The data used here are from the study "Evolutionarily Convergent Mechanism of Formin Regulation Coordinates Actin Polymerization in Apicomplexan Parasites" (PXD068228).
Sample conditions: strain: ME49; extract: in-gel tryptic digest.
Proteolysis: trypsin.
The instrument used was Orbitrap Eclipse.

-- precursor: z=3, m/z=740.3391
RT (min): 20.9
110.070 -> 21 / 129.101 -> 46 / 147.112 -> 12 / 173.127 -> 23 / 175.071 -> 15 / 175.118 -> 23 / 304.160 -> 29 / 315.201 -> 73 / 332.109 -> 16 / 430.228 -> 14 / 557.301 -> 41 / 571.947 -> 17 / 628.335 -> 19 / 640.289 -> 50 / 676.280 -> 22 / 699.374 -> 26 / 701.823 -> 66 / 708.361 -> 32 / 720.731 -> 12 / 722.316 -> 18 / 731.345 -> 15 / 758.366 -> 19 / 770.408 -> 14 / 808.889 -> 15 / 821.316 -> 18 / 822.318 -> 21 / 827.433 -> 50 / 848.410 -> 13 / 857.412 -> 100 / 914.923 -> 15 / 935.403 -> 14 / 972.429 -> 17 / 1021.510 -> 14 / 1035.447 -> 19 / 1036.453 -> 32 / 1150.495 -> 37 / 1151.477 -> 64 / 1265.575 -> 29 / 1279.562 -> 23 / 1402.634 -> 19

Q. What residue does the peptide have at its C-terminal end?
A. R, arginine.

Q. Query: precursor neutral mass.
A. It is 2217.995 Da, since (m/z − 1.00728) × 3 gives that value.

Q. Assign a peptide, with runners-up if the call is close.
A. SSTDDPTIHDEGHGAAAPSTPR
Estimated confidence: 99%
Also possible: none close

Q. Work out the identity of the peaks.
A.
- Imm-H, 110.070
- b2, 175.071
- y1, 175.118
- internal TDD, 332.109
- y5, 557.301
- y6, 628.335
- y7, 699.374
- y14^2, 701.823
- y15^2, 758.366
- y8, 770.408
- y16^2, 808.889
- y9, 827.433
- y17-18^2, 848.410
- y17^2, 857.412
- y18^2, 914.923
- y19^2, 972.429
- y11, 1021.510
- y13, 1265.575
- y14, 1402.634